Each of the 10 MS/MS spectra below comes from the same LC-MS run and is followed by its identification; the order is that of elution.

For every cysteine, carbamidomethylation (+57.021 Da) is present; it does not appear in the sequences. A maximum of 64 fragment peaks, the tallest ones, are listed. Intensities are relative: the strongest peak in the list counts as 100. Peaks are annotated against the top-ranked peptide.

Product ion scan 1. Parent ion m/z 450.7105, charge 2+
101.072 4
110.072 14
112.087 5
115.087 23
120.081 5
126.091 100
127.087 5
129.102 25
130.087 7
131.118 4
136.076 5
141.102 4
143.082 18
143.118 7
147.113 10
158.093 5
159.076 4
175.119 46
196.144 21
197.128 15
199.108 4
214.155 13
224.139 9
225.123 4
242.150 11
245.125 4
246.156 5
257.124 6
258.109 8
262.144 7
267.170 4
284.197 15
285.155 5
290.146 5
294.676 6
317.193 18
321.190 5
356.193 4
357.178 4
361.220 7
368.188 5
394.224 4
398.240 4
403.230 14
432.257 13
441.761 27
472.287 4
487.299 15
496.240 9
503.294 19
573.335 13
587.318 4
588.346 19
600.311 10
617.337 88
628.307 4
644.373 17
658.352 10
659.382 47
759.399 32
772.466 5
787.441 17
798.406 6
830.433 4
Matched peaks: y1 +K 147.113 | y2 +D 262.144 | y4 +SF 496.240 | y1-18 129.102 | y1-17 130.087 | y6-18^2 368.188 | F immonium 120.081 | K(ac)-17 immonium 126.091 | K(ac) immonium 143.118
Peptide matches:
#1 M[Oxidation]SK[Acetyl]SFDK [90%]
Chemical formula: C38H61N9O14S
Monoisotopic mass: 899.4059 Da
Mass error: +0.6 ppm
Source protein: Membrane protein (SCO2067, Q9S2S3)
Location: 223-229
Taxon: Streptomyces coelicolor
Neutral mass: 899.406 Da

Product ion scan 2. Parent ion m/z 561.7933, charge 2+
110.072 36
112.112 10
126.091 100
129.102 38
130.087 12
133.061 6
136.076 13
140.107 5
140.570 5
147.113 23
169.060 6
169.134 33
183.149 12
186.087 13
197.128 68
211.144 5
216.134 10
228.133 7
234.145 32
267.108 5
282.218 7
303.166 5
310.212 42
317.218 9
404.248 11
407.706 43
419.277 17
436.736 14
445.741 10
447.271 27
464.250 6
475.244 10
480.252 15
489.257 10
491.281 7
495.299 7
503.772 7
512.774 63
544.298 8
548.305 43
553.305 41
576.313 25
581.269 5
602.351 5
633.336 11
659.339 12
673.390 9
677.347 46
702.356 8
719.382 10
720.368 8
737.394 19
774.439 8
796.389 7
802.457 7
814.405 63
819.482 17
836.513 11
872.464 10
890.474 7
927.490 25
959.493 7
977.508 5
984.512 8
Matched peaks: y1 +K 147.113 | y2 +K[Acetyl] 317.218 | y5 +ADV 602.351 | y6 +A 673.390 | y7 +T 774.439 | b2 +AN 186.087 | y1-18 129.102 | y1-17 130.087 | b2-17 169.060 | K(ac)-17 immonium 126.091 | Y immonium 136.076
Peptide matches:
#1 ANYTAADVK[Acetyl]K [90%]
Chemical formula: C49H79N13O17
Monoisotopic mass: 1121.5717 Da
Mass error: +0.3 ppm
Source protein: Elongation factor Ts (tsf, O31213)
Location: 2-11
Taxon: Streptomyces coelicolor
Neutral mass: 1121.572 Da

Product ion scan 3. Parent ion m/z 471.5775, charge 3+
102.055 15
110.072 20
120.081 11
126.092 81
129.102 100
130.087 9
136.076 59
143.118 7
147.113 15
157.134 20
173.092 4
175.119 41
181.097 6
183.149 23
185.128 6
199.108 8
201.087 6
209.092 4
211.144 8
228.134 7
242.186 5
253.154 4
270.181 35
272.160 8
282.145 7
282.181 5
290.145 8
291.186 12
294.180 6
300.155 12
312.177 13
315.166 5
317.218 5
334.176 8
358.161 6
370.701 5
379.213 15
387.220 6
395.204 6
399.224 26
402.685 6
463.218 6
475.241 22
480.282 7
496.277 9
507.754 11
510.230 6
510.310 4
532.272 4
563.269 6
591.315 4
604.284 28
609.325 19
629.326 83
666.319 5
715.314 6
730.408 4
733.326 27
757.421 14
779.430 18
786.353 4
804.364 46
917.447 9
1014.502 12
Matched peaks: y1 +R 175.119 | y2 +H 312.177 | y3 +Y 475.241 | y4 +E 604.284 | y5 +E 733.326 | y6 +A 804.364 | y6^2 402.685 | y7 +I 917.447 | y8 +P 1014.502 | y8^2 507.754 | b2 +VK[Acetyl] 270.181 | b3 +E 399.224 | b4 +P 496.277 | y5-18 715.314 | y5-18^2 358.161 | y6-18 786.353 | y9-18^2 563.269 | b2-17 253.154 | a2 242.186 | int PIA 282.181 | E immonium 102.055 | H immonium 110.072 | K(ac)-17 immonium 126.092 | Y immonium 136.076 | K(ac) immonium 143.118
Peptide matches:
#1 VK[Acetyl]EPIAEEYHR [98%]
Chemical formula: C63H97N17O20
Monoisotopic mass: 1411.7096 Da
Mass error: +0.8 ppm
Source protein: Alanine dehydrogenase (SCO1773, Q9S227)
Location: 74-84
Taxon: Streptomyces coelicolor
Neutral mass: 1411.711 Da

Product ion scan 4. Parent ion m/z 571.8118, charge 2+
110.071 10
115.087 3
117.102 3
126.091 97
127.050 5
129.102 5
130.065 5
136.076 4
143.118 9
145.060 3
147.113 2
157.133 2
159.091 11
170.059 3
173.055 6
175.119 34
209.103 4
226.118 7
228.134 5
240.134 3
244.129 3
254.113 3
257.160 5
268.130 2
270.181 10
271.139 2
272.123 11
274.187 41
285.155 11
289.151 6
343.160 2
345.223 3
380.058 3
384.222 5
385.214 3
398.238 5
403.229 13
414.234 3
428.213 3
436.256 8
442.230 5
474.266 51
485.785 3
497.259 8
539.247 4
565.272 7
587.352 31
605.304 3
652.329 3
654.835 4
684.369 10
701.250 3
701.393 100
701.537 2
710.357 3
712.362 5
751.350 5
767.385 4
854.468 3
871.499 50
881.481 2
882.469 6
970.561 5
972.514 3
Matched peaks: y1 +R 175.119 | y2 +V 274.187 | y3 +E 403.229 | y4 +A 474.266 | y5 +I 587.352 | y6 +N 701.393 | y7 +K[Acetyl] 871.499 | y7^2 436.256 | y8 +V 970.561 | y8^2 485.785 | b2 +GD 173.055 | b3 +V 272.123 | b4 +K[Acetyl] 442.230 | y2-17 257.160 | y3-18 385.214 | y6-17 684.369 | y7-17 854.468 | b3-18 254.113 | b5-17 539.247 | b6-17 652.329 | a2 145.060 | a3 244.129 | a4 414.234 | int NI 228.134 | int VK[Acetyl] 270.181 | int K[Acetyl]N 285.155 | int VK[Acetyl]N 384.222 | int K[Acetyl]NI 398.238 | int NIAE 428.213 | K(ac)-17 immonium 126.091 | K(ac) immonium 143.118
Peptide matches:
#1 GDVK[Acetyl]NIAEVR [99%]
Chemical formula: C48H83N15O17
Monoisotopic mass: 1141.6091 Da
Mass error: -0.1 ppm
Source protein: Small ribosomal subunit protein uS3 (rpsC, Q9L0D4)
Location: 204-213
Taxon: Streptomyces coelicolor
Neutral mass: 1141.609 Da

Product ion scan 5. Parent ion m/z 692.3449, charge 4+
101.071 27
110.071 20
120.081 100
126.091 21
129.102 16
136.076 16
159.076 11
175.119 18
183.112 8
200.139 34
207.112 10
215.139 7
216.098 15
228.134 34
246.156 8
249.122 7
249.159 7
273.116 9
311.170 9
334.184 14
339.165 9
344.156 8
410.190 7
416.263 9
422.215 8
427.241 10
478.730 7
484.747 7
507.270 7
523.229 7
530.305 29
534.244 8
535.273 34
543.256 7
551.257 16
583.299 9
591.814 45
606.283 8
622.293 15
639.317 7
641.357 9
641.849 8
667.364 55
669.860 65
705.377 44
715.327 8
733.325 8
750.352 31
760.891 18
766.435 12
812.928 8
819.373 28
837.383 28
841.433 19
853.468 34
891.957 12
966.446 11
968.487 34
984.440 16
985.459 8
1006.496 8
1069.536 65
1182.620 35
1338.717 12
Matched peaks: y1 +R 175.119 | y2 +A 246.156 | y3 +K[Acetyl] 416.263 | y4 +N 530.305 | y5 +H 667.364 | y5^2 334.184 | y6 +V 766.435 | y7 +S 853.468 | y8 +D 968.487 | y8^2 484.747 | y9 +T 1069.536 | y9^2 535.273 | y10 +I 1182.620 | y10^2 591.814 | y12 +GV 1338.717 | y12^2 669.860 | y13^2 +A 705.377 | y15^2 +SQ 812.928 | y16^2 +G 841.433 | y17^2 +T 891.957 | b2 +NL 228.134 | b4 +GH 422.215 | b5 +E 551.257 | b6 +A 622.293 | b7 +Q 750.352 | b8 +S 837.383 | b10^2 +FT 543.256 | y10-17^2 583.299 | y14-17^2 760.891 | b7-17 733.325 | b8-18 819.373 | b8-18^2 410.190 | b9-18 966.446 | b10-18^2 534.244 | a2 200.139 | int TG 159.076 | int IT 215.139 | int QS 216.098 | int FT 249.122 | int GSQA 344.156 | Q immonium 101.071 | H immonium 110.071 | F immonium 120.081 | K(ac)-17 immonium 126.091
Peptide matches:
#1 NLGHEAQSFTGSQAGVITDSVHNK[Acetyl]AR [99%]
Chemical formula: C116H184N38O41
Monoisotopic mass: 2765.3481 Da
Mass error: +0.9 ppm
Source protein: Aspartokinase (ask, Q9XAI7)
Location: 87-112
Taxon: Streptomyces coelicolor
Neutral mass: 2765.350 Da

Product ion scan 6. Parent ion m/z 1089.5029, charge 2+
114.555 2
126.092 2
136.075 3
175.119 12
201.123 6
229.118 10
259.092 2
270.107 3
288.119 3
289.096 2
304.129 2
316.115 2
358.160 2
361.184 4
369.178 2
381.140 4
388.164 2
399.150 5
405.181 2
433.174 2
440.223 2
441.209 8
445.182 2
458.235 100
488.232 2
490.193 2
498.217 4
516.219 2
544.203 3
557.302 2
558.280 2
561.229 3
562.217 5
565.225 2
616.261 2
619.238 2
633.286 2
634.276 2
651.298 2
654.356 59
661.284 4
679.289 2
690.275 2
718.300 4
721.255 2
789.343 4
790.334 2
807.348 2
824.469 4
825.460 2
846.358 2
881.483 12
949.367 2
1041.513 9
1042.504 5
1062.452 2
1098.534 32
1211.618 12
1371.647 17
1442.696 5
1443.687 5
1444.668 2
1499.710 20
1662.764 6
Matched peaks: y1 +R 175.119 | y3 +GE 361.184 | y4 +P 458.235 | y5 +V 557.302 | y6 +P 654.356 | y7 +K[Acetyl] 824.469 | y8 +G 881.483 | y9 +C 1041.513 | y10 +G 1098.534 | y11 +L 1211.618 | y12 +C 1371.647 | y13 +A 1442.696 | y14 +G 1499.710 | y15 +Y 1662.764 | b2 +VE 229.118 | b3 +E 358.160 | b6 +GTY 679.289 | b8 +GA 807.348 | y4-18 440.223 | y4-17 441.209 | b5-18 498.217 | b6-18 661.284 | b7-18 718.300 | b8-18 789.343 | b9-18 949.367 | b10-18 1062.452 | a2 201.123 | a6 651.298 | int EE 259.092 | int EGT-18 270.107 | int EGT 288.119 | int GAC 289.096 | int EEG 316.115 | int CGK[Acetyl] 388.164 | int GCGK[Acetyl] 445.182 | K(ac)-17 immonium 126.092 | Y immonium 136.075 | y13 13C 1443.687
Peptide matches:
#1 VEEGTYGACLGCGK[Acetyl]PVPGER [99%]
Chemical formula: C91H144N26O32S2
Monoisotopic mass: 2176.9881 Da
Mass error: +1.4 ppm
Source protein: Zinc finger DksA/TraR C4-type domain-containing protein (SCO6164, Q9ZBS4)
Location: 70-89
Taxon: Streptomyces coelicolor
Neutral mass: 2176.991 Da

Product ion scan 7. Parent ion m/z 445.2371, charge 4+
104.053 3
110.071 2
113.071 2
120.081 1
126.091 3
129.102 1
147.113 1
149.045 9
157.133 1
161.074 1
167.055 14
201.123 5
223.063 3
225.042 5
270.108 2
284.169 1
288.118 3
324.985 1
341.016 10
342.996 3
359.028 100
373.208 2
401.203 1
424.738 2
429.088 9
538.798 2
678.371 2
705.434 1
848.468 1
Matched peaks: y1 +K 147.113 | y2 +H 284.169 | y6 678.371 | y7 +K[Acetyl] 848.468 | y7^2 424.738 | y9^2 +DI 538.798 | b3 +ATD 288.118 | b4 +I 401.203 | y1-18 129.102 | b3-18 270.108 | a4 373.208 | M immonium 104.053 | H immonium 110.071 | K(ac)-17 immonium 126.091
Peptide matches:
#1 ATDILGMDIK[Acetyl]GHTVHK [90%]
Chemical formula: C77H128N22O24S
Monoisotopic mass: 1776.9193 Da
Mass error: +0.0 ppm
Source protein: Succinate--CoA ligase [ADP-forming] subunit beta 1 (sucC1, Q9KY56)
Location: 72-87
Taxon: Streptomyces coelicolor
Neutral mass: 1776.919 Da

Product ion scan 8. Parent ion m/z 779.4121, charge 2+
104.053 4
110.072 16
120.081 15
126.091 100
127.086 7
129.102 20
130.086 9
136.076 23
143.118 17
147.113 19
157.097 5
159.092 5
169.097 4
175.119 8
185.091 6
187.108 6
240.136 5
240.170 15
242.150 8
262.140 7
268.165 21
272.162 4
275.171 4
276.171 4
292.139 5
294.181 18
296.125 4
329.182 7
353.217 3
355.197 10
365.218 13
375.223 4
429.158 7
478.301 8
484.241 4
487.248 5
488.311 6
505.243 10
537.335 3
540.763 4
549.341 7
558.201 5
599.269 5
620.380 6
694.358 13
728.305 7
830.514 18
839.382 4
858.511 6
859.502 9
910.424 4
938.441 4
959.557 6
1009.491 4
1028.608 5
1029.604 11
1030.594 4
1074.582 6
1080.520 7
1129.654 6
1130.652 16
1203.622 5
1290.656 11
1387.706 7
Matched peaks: y1 +K 147.113 | y2 +F 294.181 | y3 +A 365.218 | y4 +L 478.301 | y5 +A 549.341 | y6 +A 620.380 | y8 +PL 830.514 | y9 +E 959.557 | y10 +D 1074.582 | y11 +E 1203.622 | y12 +S 1290.656 | y13 +P 1387.706 | y13^2 694.358 | b2 +K[Acetyl]P 268.165 | b3 +S 355.197 | b4 +E 484.241 | b5 +D 599.269 | b6 +E 728.305 | b8 +PL 938.441 | b9 +A 1009.491 | b9^2 505.243 | b10 +A 1080.520 | b10^2 540.763 | y1-18 129.102 | y1-17 130.086 | y2-18 276.171 | a1 143.118 | a2 240.170 | int PS-28 157.097 | int PS 185.091 | int PLAA 353.217 | int PSED 429.158 | int PLAALA 537.335 | int PSEDE 558.201 | F immonium 120.081 | K(ac)-17 immonium 126.091
Peptide matches:
#1 K[Acetyl]PSEDEPLAALAFK [99%]
Chemical formula: C71H112N16O23
Monoisotopic mass: 1556.8086 Da
Mass error: +0.7 ppm
Source protein: Elongation factor G 1 (fusA, P40173)
Location: 315-328
Taxon: Streptomyces coelicolor
Neutral mass: 1556.810 Da

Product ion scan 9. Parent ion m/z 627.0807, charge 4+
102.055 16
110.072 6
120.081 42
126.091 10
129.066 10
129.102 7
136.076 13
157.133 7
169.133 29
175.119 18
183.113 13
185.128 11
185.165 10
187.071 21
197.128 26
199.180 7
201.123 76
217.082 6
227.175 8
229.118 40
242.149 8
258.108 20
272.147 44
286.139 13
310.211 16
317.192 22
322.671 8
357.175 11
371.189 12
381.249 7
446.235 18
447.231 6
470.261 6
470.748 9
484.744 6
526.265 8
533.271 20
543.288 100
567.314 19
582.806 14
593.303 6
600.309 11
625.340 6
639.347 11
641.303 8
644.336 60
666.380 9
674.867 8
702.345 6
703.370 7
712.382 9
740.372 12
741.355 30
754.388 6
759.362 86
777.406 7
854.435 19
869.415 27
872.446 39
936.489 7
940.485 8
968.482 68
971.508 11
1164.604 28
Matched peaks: y1 +R 175.119 | y3 +AA 317.192 | y4 +E 446.235 | y5 +P 543.288 | y5^2 272.147 | y6 +T 644.336 | y6^2 322.671 | y7 +D 759.362 | y8 +I 872.446 | y9 +V 971.508 | b2 +DL 229.118 | b6 754.388 | b7 +D 869.415 | b8 +V 968.482 | b8^2 484.744 | b9^2 +P 533.271 | b10 +V 1164.604 | b10^2 582.806 | b11^2 +L 639.347 | b12^2 +A 674.867 | b13^2 +G 703.370 | y5-17 526.265 | y7-18 741.355 | y8-18 854.435 | a2 201.123 | a8 940.485 | int AG 129.066 | int LA-28 157.133 | int VP-28 169.133 | int LA 185.128 | int GE 187.071 | int VP 197.128 | int DT 217.082 | int AK[Acetyl] 242.149 | int AGE 258.108 | int GEV 286.139 | int PVL 310.211 | int AGEV 357.175 | int PVLA 381.249 | int PVLAGE 567.314 | E immonium 102.055 | H immonium 110.072 | F immonium 120.081 | K(ac)-17 immonium 126.091
Peptide matches:
#1 DLFAK[Acetyl]HDVPVLAGEVIDTPEAAR [99%]
Chemical formula: C112H177N29O36
Monoisotopic mass: 2504.2911 Da
Mass error: +1.0 ppm
Source protein: Succinate--CoA ligase [ADP-forming] subunit beta 1 (sucC1, Q9KY56)
Location: 10-32
Taxon: Streptomyces coelicolor
Neutral mass: 2504.294 Da

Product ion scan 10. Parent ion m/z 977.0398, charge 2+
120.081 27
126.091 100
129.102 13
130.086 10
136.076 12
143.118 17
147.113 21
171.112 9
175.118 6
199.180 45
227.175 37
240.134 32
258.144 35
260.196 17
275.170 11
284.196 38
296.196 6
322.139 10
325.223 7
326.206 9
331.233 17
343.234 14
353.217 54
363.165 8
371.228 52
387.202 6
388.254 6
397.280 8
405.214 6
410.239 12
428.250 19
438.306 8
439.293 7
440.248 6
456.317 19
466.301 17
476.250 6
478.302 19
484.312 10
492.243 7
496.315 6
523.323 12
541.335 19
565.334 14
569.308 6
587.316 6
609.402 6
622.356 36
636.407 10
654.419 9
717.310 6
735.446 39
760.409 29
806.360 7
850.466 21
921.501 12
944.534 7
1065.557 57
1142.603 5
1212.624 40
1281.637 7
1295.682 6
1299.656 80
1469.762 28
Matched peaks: y1 +K 147.113 | y2 +I 260.196 | y3 +A 331.233 | y4 +F 478.302 | y5 +S 565.334 | y6 +G 622.356 | y7 +L 735.446 | y8 +D 850.466 | y9 +A 921.501 | y11 +SG 1065.557 | y12 +F 1212.624 | y13 +S 1299.656 | y14 +K[Acetyl] 1469.762 | b2 +LL 227.175 | b3 +G 284.196 | b4 +S 371.228 | b5 +L 484.312 | b6 +K[Acetyl] 654.419 | y1-18 129.102 | y1-17 130.086 | y13-18 1281.637 | b4-18 353.217 | b5-18 466.301 | b6-18 636.407 | a2 199.180 | a4 343.234 | a5 456.317 | int LG 171.112 | int K[Acetyl]S-18 240.134 | int K[Acetyl]S 258.144 | int SFS 322.139 | int FSGA 363.165 | int K[Acetyl]SF-18 387.202 | int K[Acetyl]SF 405.214 | int GSLK[Acetyl] 428.250 | int K[Acetyl]SFS 492.243 | F immonium 120.081 | K(ac)-17 immonium 126.091 | K(ac) immonium 143.118
Peptide matches:
#1 LLGSLK[Acetyl]SFSGADLGSFAIK [99%]
Chemical formula: C90H145N21O27
Monoisotopic mass: 1952.0619 Da
Mass error: +1.6 ppm
Source protein: Probable acetyl-CoA acetyltransferase (SCO5399, Q9L2C1)
Location: 23-41
Taxon: Streptomyces coelicolor
Neutral mass: 1952.065 Da

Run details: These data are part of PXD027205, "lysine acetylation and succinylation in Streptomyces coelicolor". The analysed material came from Streptomyces coelicolor. Recorded for this sample: strain: M145; material: mycelium cells; medium: TSB with 50 mM glucose; time: log phase, 2 days. Cleavage enzyme: trypsin. Run on Q Exactive HF-X, fragmented with HCD.